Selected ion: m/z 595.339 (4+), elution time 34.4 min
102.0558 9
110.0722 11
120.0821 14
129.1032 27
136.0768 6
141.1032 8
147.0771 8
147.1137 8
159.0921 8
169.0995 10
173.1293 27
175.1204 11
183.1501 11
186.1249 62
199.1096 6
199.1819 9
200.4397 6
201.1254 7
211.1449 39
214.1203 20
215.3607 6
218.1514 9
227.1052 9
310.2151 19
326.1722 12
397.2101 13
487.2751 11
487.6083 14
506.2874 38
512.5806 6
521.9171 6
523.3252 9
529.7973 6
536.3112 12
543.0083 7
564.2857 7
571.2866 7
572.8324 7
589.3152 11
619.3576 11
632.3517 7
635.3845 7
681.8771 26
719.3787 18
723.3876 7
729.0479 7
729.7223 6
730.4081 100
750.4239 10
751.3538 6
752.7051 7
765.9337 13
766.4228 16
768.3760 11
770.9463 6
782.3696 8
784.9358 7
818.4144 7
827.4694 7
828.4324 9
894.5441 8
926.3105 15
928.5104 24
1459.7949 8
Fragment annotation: 175.1204 [y1 +R]; 506.2874 [y4 +PPH]; 619.3576 [y5 +L]; 894.5441 [y7 +FK]; 681.8771 [y11++]; 1459.7949 [y12 +P]; 730.4081 [y12++]; 487.2751 [y12+++]; 765.9337 [y13++ +A]; 928.5104 [y16++ +PEV]; 214.1203 [b2 +NV]; 523.3252 [b5 +PLV]; 186.1249 [a2]; 141.1032 [int(AP-CO)]; 169.0995 [int(AP)]; 183.1501 [int(PL-CO)]; 199.1096 [int(PE-CO)]; 211.1449 [int(PL)]; 227.1052 [int(PE)]; 310.2151 [int(VPL)]; 326.1722 [int(VPE)]; 397.2101 [int(PEVA)]; 536.3112 [int(PLVPE)]; 102.0558 [imm. E]; 110.0722 [imm. H]; 120.0821 [imm. F]; 487.6083 [y12+++ isotope]
ID: NVPLVPEVAPPEEIFKLPPHR
Confidence in the match: probable, 90%
PTMs: none | Theoretical neutral mass: 2377.3158 Da | Bonds covered: 9 of 20 | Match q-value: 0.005

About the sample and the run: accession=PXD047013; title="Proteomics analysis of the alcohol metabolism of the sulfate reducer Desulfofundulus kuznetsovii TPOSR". Organism(s): Desulfofundulus sp. TPOSR. Conditions of this sample: strain: TPOSR (DSM 110707); genome: GCF_011393055.1; material: cells; treatment: methanol (20 mM) as electron donor; time: mid-exponential phase. The enzyme used for digestion was trypsin. Mass spectrometer Orbitrap Exploris 480, fragmentation HCD.